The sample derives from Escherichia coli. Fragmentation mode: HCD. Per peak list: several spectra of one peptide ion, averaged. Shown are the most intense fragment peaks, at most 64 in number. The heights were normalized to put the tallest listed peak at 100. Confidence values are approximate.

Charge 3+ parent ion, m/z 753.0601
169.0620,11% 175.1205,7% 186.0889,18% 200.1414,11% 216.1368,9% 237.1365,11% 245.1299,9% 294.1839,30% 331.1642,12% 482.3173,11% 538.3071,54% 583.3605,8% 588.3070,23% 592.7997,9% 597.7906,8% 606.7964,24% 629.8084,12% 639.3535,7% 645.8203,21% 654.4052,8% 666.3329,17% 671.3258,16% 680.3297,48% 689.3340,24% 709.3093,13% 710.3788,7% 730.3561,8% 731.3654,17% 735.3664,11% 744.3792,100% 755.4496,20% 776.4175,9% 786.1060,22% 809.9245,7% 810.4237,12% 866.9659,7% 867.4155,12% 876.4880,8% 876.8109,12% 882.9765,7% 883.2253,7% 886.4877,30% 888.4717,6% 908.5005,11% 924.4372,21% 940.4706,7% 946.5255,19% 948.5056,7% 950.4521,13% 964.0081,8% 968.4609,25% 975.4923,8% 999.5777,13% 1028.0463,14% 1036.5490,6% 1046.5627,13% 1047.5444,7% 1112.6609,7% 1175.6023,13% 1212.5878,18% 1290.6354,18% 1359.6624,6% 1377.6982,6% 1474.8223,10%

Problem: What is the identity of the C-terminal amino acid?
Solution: Arginine (R)

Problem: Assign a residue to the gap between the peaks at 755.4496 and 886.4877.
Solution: Delta = 131.0381; match: methionine (M) (residue mass 131.0405).

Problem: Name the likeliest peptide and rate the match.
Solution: GQQQGFHPHQLIMTATPIPR (prob. 0.99)

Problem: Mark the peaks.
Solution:
169.0620 b2-NH3
175.1205 y1
186.0889 b2
482.3173 y4
583.3605 y5
629.8084 b11^2+
654.4052 y6
755.4496 y7
886.4877 y8
908.5005 y16^2+
964.0081 y17-NH3^2+
999.5777 y9
1028.0463 y18-NH3^2+
1036.5490 y18^2+
1112.6609 y10
1474.8223 y13

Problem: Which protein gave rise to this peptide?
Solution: ATP-dependent DNA helicase RecG (recG, P24230), residues 414 to 433.

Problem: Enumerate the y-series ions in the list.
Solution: y1, y4, y5, y6, y7, y8, y9, y10, y13, y16 and y18.

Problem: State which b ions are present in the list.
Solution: b2 and b11.

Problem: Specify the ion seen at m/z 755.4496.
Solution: At m/z 755.4496 the ion is y7, which denotes the last 7 residues (TATPIPR), charge 1+.